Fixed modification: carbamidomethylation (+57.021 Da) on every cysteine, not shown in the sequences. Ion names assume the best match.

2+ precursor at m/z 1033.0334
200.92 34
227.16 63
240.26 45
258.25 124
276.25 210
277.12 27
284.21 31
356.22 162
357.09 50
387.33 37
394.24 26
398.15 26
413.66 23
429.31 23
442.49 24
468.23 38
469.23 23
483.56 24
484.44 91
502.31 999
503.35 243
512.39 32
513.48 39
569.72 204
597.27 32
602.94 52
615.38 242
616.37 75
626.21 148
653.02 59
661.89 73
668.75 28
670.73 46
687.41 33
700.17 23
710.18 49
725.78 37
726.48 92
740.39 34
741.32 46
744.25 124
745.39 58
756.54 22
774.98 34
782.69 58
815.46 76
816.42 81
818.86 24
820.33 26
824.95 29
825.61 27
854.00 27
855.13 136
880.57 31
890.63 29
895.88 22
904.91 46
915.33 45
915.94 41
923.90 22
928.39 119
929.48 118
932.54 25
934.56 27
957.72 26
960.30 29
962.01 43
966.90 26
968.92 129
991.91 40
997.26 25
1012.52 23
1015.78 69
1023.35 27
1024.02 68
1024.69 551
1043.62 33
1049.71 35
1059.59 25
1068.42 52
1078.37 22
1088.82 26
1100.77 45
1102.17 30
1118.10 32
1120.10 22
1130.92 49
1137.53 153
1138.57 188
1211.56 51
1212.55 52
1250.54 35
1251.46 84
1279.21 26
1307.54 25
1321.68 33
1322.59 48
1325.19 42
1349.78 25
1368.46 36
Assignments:
276.25	y2 +EK
502.31	y4 +PE
615.38	y5 +L
744.25	y6 +E
815.46	y7 +A
928.39	y8 +L
1043.62	y9 +D
1211.56	y11 +PA
968.92	y18^2
740.39	b7
1137.53	b11
569.72	b11^2
1250.54	b12 +L
626.21	b12^2
1321.68	b13 +A
726.48	y6-H2O
934.56	b9-NH3
258.25	a3 or y2-H2O
503.35	y4 13C
616.37	y5 13C
745.39	y6 13C
Top candidate: EGVRVAQNPADLAELPEEK (very high)
Elemental formula: C88H145N25O32
Calculated mass: 2064.0487 Da
Share of listed intensity explained: 45%
Source protein: Protein unc-87 (unc-87, P37806)
Order not fixed by the main ion series: G2-Q7, P9-A10, P16-E17, E18-K19

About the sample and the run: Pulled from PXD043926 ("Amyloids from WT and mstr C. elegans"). The sample was obtained from Caenorhabditis elegans. Sample conditions: strain: N2; genotype: wild type; material: whole worms; time: young adult; extract: amyloid enrichment (water-recovered, NaCl-precipitated insoluble fraction). Protease used: trypsin. Spectra were recorded on Orbitrap Fusion Lumos using HCD fragmentation. Low-resolution MS/MS; allow 0.5 m/z on fragment masses.